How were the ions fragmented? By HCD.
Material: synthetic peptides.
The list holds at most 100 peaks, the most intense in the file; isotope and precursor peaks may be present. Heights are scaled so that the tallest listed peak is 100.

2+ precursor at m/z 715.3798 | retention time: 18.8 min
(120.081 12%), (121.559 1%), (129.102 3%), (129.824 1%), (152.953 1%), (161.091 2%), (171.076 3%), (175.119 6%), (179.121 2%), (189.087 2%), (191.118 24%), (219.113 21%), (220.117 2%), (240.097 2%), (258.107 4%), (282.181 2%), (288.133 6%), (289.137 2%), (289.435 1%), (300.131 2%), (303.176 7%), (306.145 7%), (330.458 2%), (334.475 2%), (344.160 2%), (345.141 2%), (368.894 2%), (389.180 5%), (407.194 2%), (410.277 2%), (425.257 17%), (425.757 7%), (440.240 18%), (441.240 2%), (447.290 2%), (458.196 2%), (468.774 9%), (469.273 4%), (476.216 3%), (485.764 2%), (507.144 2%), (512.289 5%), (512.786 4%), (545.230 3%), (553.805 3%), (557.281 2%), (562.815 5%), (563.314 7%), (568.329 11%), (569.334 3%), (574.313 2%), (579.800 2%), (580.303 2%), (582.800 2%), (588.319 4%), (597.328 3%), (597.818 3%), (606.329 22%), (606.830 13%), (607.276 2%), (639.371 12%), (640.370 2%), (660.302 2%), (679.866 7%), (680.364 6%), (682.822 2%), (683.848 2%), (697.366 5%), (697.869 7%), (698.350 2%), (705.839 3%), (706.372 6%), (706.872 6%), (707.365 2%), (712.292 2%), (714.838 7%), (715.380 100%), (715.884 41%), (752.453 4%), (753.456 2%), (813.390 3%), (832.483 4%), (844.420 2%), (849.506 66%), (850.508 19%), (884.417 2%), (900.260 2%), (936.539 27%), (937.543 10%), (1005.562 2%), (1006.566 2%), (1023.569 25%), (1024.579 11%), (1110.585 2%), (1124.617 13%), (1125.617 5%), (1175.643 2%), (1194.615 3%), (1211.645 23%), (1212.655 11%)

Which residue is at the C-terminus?
Arginine, written R.

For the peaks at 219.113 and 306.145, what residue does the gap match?
The gap equals 87.032 and corresponds to serine (S), which has a residue mass of 87.032.

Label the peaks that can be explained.
ion	m/z
y1 +R	175.119
y2 +Q	303.176
y3 +H	440.240
y4 +K	568.329
y5 +A	639.371
y6 +L	752.453
y7 +P	849.506
y7^2	425.257
y8 +S	936.539
y8^2	468.774
y9 +S	1023.569
y9^2	512.289
y10 +T	1124.617
y10^2	562.815
y11 +S	1211.645
y11^2	606.329
y12^2 +F	679.866
b2 +AF	219.113
b3 +S	306.145
b4 +T	407.194
y7-NH3	832.483
y9-H2O	1005.562
y10-H2O^2	553.805
y11-NH3	1194.615
y11-H2O^2	597.328
y11-NH3^2	597.818
b3-H2O	288.133
b4-H2O	389.180
b5-H2O	476.216
b7-H2O	660.302
b9-H2O	844.420
a2	191.118
prec-H2O^2	706.372
prec-NH3^2	706.872
prec^2	715.380
ST-CO internal	161.091
ST-H2O internal	171.076
ST internal	189.087
PLA internal	282.181
PLAK internal	410.277
Imm-F	120.081
b2 13C	220.117
b3-H2O 13C	289.137
y7^2 13C	425.757
y3 13C	441.240
y8^2 13C	469.273
y10^2 13C	563.314
y4 13C	569.334
y11^2 13C	606.830
y5 13C	640.370
y12^2 13C	680.364
prec^2 13C	715.884
y6 13C	753.456
y7 13C	850.508
y8 13C	937.543
y9-H2O 13C	1006.566
y9 13C	1024.579
y10 13C	1125.617
y11 13C	1212.655

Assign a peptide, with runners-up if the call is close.
AFSTSSPLAKHQR 99%

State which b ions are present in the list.
b2, b3 and b4.